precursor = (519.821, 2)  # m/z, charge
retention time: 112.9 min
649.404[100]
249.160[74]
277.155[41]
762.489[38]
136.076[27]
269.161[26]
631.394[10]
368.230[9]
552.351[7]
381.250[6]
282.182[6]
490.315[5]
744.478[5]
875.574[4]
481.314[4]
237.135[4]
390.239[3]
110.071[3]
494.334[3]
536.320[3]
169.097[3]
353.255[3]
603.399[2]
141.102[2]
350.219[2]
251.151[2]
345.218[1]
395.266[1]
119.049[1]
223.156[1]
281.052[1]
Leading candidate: YLLPAIVHI (confidence 0.99)
Mods: none
Monoisotopic mass: 1037.6274 Da
Share of listed intensity explained: 91%
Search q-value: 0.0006
Measured neutral mass: 1037.627 Da
Order taken from the database: H8-I9
Marked peaks: {"immonium H": 110.071, "immonium Y": 136.076, "internal PA-CO": 141.102, "internal PA": 169.097, "internal VH": 237.135, "a2": 249.160, "y2-H2O": 251.151, "y2": 269.161, "b2": 277.155, "internal LPA": 282.182, "y3-H2O": 350.219, "y3": 368.230, "internal PAIV": 381.250, "b3": 390.239, "internal LLPA": 395.266, "y4": 481.314, "y5": 552.351, "y6": 649.404, "y7": 762.489, "y8": 875.574}

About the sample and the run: Organism(s): Homo sapiens. Recorded for this sample: material: primary tumor tissue (rectum); clinical group: rectum adenocarcinoma; extract: HLA class I peptides (W6/32 immunoprecipitation). The peptides were measured without protease digestion. Instrument | Orbitrap Ascend.